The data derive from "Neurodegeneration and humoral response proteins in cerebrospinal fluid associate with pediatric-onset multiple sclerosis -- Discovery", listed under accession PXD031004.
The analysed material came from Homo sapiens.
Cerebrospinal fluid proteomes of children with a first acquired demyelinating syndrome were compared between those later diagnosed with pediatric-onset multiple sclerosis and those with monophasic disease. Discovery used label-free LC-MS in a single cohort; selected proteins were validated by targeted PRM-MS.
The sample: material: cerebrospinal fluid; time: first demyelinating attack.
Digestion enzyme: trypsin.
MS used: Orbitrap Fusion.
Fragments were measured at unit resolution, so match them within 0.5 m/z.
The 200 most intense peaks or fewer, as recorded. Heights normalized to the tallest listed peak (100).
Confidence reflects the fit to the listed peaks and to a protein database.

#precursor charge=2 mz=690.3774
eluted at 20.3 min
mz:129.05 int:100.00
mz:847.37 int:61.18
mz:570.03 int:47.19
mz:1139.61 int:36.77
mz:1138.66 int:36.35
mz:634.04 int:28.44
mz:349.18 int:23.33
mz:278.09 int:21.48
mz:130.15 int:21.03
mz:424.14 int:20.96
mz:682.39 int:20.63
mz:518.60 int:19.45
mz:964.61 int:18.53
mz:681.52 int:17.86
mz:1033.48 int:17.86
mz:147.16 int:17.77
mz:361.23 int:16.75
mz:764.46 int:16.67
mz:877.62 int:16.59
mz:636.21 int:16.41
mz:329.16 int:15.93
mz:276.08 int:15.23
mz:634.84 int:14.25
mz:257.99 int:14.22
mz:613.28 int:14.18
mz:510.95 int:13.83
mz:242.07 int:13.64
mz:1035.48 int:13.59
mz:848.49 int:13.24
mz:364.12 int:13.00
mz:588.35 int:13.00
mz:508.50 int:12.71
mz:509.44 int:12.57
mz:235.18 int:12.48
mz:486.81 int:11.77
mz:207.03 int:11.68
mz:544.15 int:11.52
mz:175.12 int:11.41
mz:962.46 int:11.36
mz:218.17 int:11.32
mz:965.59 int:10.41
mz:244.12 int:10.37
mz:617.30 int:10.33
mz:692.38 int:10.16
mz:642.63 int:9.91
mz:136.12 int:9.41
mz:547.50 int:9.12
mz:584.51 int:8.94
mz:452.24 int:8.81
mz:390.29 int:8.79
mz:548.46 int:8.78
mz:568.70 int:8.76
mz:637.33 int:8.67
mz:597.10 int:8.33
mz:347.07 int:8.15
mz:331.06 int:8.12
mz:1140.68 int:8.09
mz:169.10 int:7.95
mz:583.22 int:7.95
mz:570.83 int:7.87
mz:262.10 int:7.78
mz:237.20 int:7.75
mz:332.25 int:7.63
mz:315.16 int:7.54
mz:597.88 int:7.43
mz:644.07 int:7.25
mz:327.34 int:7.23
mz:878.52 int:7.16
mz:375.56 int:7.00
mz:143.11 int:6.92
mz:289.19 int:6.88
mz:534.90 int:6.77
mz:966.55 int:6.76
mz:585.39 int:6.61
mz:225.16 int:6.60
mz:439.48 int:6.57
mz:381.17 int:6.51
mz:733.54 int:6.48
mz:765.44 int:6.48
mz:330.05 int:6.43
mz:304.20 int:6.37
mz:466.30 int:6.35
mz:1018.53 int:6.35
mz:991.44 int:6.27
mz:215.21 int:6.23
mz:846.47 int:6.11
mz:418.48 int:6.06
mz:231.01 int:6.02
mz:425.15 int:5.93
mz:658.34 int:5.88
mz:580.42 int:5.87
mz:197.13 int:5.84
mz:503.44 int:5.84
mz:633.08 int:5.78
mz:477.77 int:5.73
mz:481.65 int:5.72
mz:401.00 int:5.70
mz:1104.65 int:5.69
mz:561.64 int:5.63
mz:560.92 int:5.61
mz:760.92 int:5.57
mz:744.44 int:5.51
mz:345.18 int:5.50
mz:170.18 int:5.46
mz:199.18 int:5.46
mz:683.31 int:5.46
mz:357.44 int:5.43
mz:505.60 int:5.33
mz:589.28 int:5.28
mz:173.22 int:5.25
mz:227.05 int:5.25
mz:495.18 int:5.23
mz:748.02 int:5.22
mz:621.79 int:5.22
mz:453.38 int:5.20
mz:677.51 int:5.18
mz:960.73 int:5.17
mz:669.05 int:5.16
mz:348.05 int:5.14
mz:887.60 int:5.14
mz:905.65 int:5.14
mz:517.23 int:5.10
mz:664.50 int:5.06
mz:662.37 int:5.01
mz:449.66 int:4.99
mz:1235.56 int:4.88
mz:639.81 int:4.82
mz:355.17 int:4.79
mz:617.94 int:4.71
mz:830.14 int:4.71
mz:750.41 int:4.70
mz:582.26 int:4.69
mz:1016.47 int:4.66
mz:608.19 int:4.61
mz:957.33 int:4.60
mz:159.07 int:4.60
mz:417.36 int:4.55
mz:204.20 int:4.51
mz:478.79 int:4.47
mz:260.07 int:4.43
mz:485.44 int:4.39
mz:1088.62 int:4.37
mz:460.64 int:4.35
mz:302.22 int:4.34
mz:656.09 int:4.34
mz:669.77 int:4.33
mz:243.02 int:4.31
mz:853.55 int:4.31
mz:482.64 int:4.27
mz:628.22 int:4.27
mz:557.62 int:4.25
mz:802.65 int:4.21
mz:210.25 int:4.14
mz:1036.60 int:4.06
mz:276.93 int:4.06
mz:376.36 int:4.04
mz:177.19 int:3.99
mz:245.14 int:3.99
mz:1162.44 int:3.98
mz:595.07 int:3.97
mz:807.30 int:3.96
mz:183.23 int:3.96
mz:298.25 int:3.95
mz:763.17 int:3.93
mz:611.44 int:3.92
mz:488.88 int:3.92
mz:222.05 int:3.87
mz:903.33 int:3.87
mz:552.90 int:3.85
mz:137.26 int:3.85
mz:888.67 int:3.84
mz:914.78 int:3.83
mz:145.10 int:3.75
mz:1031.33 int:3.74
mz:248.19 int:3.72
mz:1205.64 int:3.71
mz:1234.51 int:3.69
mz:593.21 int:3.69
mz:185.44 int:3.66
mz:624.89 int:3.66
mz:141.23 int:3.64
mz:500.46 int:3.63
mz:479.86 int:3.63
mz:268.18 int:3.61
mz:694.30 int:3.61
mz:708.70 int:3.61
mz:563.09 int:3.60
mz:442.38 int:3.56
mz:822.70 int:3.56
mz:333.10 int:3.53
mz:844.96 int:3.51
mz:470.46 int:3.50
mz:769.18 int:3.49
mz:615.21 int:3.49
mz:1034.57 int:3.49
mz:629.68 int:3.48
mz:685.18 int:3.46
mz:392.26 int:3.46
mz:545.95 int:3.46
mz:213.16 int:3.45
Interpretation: KFALSSPSKSAEK (low)
Observed mass: 1378.740 Da
Assignments: 147.16 (y1); 129.05 (y1-H2O); 257.99 (y2-H2O or b2-H2O); 276.08 (y2 or b2); 329.16 (b3-H2O or y3-H2O); 347.07 (y3 or b3); 1033.48 (y10 or b10); 681.52 (p-H2O++)